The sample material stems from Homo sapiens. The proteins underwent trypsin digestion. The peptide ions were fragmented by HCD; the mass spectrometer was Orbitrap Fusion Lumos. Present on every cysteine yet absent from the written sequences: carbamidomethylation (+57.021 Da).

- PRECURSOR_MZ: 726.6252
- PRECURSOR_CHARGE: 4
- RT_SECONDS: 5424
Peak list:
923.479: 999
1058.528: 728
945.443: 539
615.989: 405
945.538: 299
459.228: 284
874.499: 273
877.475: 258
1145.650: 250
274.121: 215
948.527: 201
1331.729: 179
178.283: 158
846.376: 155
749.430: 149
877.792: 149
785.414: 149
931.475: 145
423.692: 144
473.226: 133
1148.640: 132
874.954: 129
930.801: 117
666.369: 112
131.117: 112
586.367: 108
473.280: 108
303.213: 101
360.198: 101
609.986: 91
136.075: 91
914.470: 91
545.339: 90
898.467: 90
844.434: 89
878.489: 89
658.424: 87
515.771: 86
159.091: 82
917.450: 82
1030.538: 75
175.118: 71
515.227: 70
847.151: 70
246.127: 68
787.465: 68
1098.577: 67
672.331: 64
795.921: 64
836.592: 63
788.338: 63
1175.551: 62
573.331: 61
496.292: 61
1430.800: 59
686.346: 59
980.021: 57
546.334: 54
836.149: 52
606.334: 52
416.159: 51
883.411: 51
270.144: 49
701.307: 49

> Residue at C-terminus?
R, arginine.

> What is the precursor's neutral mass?
By the relation M = (m/z − 1.00728) × 4, M is 2902.472 Da.

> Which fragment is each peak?
* 175.118 = y1 +R
* 303.213 = y2 +K
* 545.339 = y4 +IE
* 658.424 = y5 +L
* 787.465 = y6 +E
* 874.499 = y7 +S
* 945.538 = y8 +A
* 1145.650 = y10 +SI
* 573.331 = y10²⁺
* 1331.729 = y11 +W
* 666.369 = y11²⁺
* 1430.800 = y12 +V
* 795.921 = y13²⁺ +C
* 874.954 = y15²⁺ +GT
* 923.479 = y16²⁺ +P
* 615.989 = y16³⁺
* 980.021 = y17²⁺ +L
* 844.434 = y22³⁺
* 930.801 = y24³⁺ +CV
* 274.121 = b2 +LC
* 846.376 = b7
* 423.692 = b7²⁺
* 945.443 = b8 +V
* 473.226 = b8²⁺
* 1058.528 = b9 +L
* 914.470 = y16-H2O²⁺
* 246.127 = a2
* 917.450 = a8
* 1030.538 = a9
* 416.159 = internal-PGTC
* 515.227 = internal-PGTCV
* 701.307 = internal-PGTCVW
* 159.091 = immonium W

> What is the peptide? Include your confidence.
- LCVSDRDVLPGTCVWSIASELIEKR (high)